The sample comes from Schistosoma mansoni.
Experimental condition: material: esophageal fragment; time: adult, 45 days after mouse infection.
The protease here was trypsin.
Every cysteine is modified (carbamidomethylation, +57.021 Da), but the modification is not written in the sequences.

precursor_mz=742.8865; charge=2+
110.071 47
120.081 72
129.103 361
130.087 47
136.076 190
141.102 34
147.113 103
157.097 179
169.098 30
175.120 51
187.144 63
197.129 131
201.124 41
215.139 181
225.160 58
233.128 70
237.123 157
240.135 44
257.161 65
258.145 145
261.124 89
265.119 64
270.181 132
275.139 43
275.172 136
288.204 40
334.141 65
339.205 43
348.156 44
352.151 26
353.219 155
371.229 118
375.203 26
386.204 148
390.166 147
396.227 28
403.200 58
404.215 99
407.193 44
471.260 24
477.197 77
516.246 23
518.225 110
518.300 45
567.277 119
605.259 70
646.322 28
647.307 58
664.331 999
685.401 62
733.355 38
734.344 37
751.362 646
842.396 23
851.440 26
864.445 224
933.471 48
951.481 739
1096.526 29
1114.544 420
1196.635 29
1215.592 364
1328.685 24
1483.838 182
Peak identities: y1 = 147.113, y2 = 275.172, y3 = 404.215, y4 = 567.277, y5 = 664.331, y6 = 751.362, y7 = 864.445, y8 = 951.481, y9 = 1114.544, y10 = 1215.592, y11 = 1328.685, b2 = 157.097, b3 = 270.181, b4 = 371.229, y1-NH3 = 130.087, y2-H2O = 257.161, y2-NH3 = 258.145, y3-H2O = 386.204, y5-H2O = 646.322, y5-NH3 = 647.307, y6-H2O = 733.355, y8-H2O = 933.471, y9-H2O = 1096.526, b4-H2O = 353.219, a2 = 129.103, int IT-CO = 187.144, int IT-H2O = 197.129, int SL = 201.124, int IT = 215.139, int PY-CO = 233.128, int TY-CO = 237.123, int PY = 261.124, int TY = 265.119, int TYS-H2O = 334.141, int SPY = 348.156, int TYS = 352.151, int PYE = 390.166, int SPYE = 477.197, int PYEQ = 518.225, imm(Y) = 136.076
Call: GVITYSLSPYEQK (confidence 0.99)
PTMs: none | Mass error: +1.7 ppm | Cleavages seen: 11 of 12 | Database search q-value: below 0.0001 | Taxon: Schistosoma mansoni | Neutral mass: 1483.758 Da | Order not fixed by the main ion series: G1-V2